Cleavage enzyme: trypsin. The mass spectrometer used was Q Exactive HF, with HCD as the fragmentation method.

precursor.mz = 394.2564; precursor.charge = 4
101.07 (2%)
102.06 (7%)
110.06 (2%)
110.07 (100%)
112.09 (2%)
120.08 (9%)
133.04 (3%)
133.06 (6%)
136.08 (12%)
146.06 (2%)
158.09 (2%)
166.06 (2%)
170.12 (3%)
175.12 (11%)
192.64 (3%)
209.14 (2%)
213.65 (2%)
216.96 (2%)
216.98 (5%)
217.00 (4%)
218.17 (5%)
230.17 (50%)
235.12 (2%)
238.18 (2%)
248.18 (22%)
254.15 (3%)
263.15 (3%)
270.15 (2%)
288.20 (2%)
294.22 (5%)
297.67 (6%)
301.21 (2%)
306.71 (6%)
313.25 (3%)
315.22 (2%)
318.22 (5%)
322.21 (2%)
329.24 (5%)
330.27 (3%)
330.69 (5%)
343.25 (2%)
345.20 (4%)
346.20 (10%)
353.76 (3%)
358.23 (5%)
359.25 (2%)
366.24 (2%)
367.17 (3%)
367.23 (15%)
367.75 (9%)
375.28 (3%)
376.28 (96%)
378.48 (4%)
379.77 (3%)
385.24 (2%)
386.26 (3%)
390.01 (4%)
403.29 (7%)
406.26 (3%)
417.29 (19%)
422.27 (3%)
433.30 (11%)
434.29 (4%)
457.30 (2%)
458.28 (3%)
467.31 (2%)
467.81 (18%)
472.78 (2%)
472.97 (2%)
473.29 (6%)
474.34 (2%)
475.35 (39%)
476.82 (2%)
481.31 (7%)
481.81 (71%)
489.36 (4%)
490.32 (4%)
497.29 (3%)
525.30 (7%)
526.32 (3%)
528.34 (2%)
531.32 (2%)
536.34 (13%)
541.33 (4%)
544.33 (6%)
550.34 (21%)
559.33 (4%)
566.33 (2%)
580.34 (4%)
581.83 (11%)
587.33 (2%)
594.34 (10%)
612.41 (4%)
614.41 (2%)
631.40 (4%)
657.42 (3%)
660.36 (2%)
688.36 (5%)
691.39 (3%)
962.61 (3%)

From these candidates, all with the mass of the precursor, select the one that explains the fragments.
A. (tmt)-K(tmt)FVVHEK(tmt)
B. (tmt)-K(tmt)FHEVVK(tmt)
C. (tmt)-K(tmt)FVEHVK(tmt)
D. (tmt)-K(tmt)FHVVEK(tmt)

C

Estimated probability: 99%
Fragment ions:
376.28  y1
475.35  y2
238.18  y2^2+
612.41  y3
306.71  y3^2+
294.22  b1^2+
367.75  b2^2+
417.29  b3^2+
962.61  b4
481.81  b4^2+
550.34  b5^2+
367.23  b5^3+
359.25  y1-NH3
473.29  b4-NH3^2+
541.33  b5-H2O^2+
390.01  parent-NH3^4+
102.06  immonium E
110.07  immonium H
120.08  immonium F
230.17  intact tag